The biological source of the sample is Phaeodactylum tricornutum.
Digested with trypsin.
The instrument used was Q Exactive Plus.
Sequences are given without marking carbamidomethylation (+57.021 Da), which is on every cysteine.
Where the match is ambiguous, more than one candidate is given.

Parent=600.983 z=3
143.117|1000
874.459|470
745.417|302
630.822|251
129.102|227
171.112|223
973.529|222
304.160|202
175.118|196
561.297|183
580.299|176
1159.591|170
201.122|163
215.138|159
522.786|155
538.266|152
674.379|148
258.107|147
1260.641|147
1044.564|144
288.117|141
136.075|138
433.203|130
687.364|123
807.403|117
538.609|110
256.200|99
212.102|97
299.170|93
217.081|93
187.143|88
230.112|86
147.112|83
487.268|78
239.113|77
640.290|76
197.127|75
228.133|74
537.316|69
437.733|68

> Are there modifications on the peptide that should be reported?
No, none.

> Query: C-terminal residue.
The residue is arginine (R).

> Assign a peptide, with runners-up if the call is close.
1) AVQELTDAVEALKEER, near certain, 99%

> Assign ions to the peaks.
{"a2": 143.117, "b2": 171.112, "y1": 175.118, "LT-CO internal": 187.143, "LT-H2O internal": 197.127, "LT internal": 215.138, "TD internal": 217.081, "VQ internal": 228.133, "QE-CO internal": 230.112, "QE internal": 258.107, "TDA internal": 288.117, "b3": 299.170, "y2": 304.160, "y3": 433.203, "y7++": 437.733, "y8++": 487.268, "y9++": 522.786, "y4": 561.297, "y10++": 580.299, "y11++": 630.822, "y5": 674.379, "y12++": 687.364, "y6": 745.417, "y14-NH3++": 807.403, "y7": 874.459, "y8": 973.529, "y9": 1044.564, "y10": 1159.591, "y11": 1260.641}

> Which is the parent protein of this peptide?
Lipoprotein, type 6 (PHATRDRAFT_54971, B7G935), residues 59 to 74.

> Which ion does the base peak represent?
The peak at m/z 143.117 comes from a2, that is, the first 2 residues (AV), charge 1+, minus CO.